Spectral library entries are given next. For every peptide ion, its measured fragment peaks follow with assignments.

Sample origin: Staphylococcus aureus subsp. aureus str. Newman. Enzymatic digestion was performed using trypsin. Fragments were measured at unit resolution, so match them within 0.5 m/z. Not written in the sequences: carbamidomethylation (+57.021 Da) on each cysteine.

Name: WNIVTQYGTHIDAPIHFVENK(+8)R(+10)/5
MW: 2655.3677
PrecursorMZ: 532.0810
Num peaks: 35
212.17 19
234.72 12
284.19 30 b2-NH3
298.82 25
301.10 57 b2
354.12 13
362.70 20
397.23 19
410.35 48
414.23 52 b3
479.66 70
496.28 36 b4-NH3
507.28 48
511.64 62
513.25 57 b4
517.45 50
521.81 112
557.27 58
561.77 96
584.66 200 y15^3+
585.28 160
589.97 84
614.60 50
639.23 999 y16^3+
672.34 36 y11^2+
676.07 199 y17-H2O^3+ or y17-NH3^3+
676.79 29
681.82 177 y17^3+
697.96 71
709.72 36
715.64 404 y18^3+
728.74 15
742.45 43 b6
748.62 64
789.87 12
Confidence in the match: 0.99

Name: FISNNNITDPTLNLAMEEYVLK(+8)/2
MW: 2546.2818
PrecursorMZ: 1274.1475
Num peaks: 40
655.44 59
656.38 57
673.30 98 b6-NH3
741.49 83
759.47 81
768.52 62
786.55 61 b7-NH3
788.60 56 y6
803.52 98 b7
869.47 44
887.51 70 b8-NH3
903.44 48
919.49 98 y7
984.62 59
990.68 117 y8
1001.58 86 b9-H2O
1002.61 94 b9-NH3
1019.52 207 b9
1021.80 50
1103.73 100 y9
1144.34 170 y20^2+
1217.70 290 y10 or b11
1218.79 110
1249.65 53
1256.83 83
1257.73 44
1313.90 46
1330.88 80
1331.85 111
1366.77 62
1512.08 48 y13-NH3
1528.86 999 y13
1529.91 922 y13 isotope
1643.91 244 y14
1645.01 146 y14 isotope
1745.08 378 y15
1746.00 350 y15 isotope
1858.14 56 y16
1859.14 71 y16 isotope
1972.17 58 y17
Confidence in the match: 0.99